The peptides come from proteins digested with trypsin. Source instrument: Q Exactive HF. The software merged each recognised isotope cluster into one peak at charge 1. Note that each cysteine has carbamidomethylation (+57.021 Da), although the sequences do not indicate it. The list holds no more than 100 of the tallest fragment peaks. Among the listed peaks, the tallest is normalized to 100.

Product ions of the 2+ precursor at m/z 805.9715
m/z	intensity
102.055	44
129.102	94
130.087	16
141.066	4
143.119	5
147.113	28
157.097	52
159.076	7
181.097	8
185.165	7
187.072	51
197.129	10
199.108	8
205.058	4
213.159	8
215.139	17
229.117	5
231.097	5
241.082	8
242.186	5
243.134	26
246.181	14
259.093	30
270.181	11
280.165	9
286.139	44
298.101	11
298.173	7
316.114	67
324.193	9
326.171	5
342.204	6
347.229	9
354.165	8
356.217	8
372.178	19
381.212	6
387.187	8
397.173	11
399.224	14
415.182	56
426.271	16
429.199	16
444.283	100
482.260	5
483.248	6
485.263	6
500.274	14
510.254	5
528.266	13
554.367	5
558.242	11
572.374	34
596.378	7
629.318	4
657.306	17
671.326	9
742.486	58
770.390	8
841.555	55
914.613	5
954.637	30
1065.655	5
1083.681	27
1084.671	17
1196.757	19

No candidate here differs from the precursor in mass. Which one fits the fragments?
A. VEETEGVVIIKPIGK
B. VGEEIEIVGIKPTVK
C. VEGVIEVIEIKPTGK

Candidate B. A count of matched b and y ions gives 2 for A, 16 for B and 3 for C.

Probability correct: 99%
Annotated peaks: 102.055 imm E, 129.102 a(2), 130.087 y(1)-NH3, 147.113 y(1), 157.097 b(2), 159.076 int(GE-CO), 181.097 int(PT-H2O), 185.165 int(IV-CO), 187.072 int(GE), 199.108 int(PT), 213.159 int(IV), 215.139 int(EI-CO), 231.097 int(EE-CO), 241.082 int(EE-H2O), 242.186 int(IK), 243.134 int(EI), 246.181 y(2), 259.093 int(EE), 270.181 int(IVG), 286.139 b(3), 298.101 int(GEE-H2O), 316.114 int(GEE), 324.193 int(EIV-H2O), 342.204 int(EIV), 347.229 y(3), 354.165 int(EEI-H2O), 356.217 int(IEI), 372.178 int(EEI), 387.187 a(4), 397.173 b(4)-H2O, 399.224 int(EIVG), 415.182 b(4), 426.271 y(4)-H2O, 429.199 int(GEEI), 444.283 y(4), 485.263 int(EIEI), 500.274 a(5), 510.254 b(5)-H2O, 528.266 b(5), 554.367 y(5)-H2O, 572.374 y(5), 629.318 a(6), 657.306 b(6), 742.486 y(7), 770.390 b(7), 841.555 y(8), 954.637 y(9), 1065.655 y(10)-H2O, 1083.681 y(10), 1196.757 y(11)